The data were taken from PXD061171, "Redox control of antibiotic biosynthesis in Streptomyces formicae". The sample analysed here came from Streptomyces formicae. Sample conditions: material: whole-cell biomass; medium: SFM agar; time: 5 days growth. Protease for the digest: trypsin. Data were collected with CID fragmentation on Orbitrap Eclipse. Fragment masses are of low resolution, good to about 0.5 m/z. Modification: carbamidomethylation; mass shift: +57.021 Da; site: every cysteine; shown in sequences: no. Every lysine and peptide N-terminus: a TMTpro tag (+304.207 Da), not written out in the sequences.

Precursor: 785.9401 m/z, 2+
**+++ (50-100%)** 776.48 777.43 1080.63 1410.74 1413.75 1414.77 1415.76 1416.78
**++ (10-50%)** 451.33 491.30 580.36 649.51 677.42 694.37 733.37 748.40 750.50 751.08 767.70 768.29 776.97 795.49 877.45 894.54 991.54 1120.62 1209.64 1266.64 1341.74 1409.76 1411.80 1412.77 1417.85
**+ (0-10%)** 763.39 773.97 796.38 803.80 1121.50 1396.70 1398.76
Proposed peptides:
- GEWVTNEK - high
Theoretical neutral mass: 1569.8648 Da
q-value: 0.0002
Source protein: Polymerase nucleotidyl transferase domain-containing protein (KY5_1927c, A0A291Q626)
Residues: 207-214
Order taken from the database: none
Fragment ions:
- 451.33: y1
- 491.30: b2
- 580.36: y2
- 649.51: a3
- 677.42: b3
- 694.37: y3
- 748.40: a4
- 776.48: b4
- 776.97: precursor-H2O^2
- 795.49: y4
- 796.38: y4+i
- 877.45: b5
- 894.54: y5
- 991.54: b6
- 1080.63: y6
- 1120.62: b7
- 1121.50: b7+i
- 1209.64: y7